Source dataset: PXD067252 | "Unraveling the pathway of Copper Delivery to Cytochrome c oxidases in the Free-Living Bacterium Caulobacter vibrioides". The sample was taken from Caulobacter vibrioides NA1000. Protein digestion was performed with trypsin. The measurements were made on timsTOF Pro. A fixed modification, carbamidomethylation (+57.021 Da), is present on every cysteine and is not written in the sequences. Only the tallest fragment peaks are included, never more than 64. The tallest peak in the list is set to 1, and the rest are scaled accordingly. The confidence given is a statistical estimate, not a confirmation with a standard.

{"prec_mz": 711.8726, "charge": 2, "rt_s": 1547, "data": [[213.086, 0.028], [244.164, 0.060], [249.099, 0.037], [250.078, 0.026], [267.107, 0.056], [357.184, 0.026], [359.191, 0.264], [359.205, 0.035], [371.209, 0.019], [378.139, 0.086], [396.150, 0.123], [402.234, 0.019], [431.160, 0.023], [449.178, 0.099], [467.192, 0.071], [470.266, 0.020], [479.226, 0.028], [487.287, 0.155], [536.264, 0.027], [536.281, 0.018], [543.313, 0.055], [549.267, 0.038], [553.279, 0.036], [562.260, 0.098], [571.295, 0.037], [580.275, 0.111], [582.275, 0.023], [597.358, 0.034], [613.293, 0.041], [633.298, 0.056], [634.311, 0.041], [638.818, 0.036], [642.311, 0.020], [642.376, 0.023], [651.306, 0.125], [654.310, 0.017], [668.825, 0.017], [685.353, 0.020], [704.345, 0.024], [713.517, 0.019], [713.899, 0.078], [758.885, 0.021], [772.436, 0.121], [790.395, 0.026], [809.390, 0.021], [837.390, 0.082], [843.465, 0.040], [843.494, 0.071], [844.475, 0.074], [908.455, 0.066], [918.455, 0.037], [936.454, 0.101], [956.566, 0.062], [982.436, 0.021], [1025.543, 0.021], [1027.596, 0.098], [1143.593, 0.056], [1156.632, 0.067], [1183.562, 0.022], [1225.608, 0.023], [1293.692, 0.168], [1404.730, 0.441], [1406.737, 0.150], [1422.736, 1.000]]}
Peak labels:
- y3, 359.19
- y4, 487.29
- y6, 772.44
- y7, 843.47
- y8, 956.57
- y9, 1027.60
- y10, 1156.63
- y11, 1293.69
- b2, 267.11
- b3, 396.15
- b4, 467.19
- b5, 580.28
- b6, 651.31
- b7, 837.39
- b8, 936.45
- b11(2+), 638.82
- y4-17, 470.27
- b2-18, 249.10
- b3-18, 378.14
- b4-18, 449.18
- b5-18, 562.26
- b6-18, 633.30
- b8-18, 918.46
- b10-18, 1143.59
- a7, 809.39
- a8, 908.46
- p, 1422.74
- int. PD, 213.09
- int. LAW, 371.21
Best hit: EHEALAWVKPDK
Posterior probability: 99%
Chemical formula: C65H99N17O19 | Error: +0.2 ppm | Intensity explained: 67% | From protein: 8-oxo-dGTP diphosphatase (CCNA_00876, A0A0H3C810) | Protein positions: 102-113 | Precursor neutral mass: 1421.731 Da | Order not shown by the fragments: P10-D11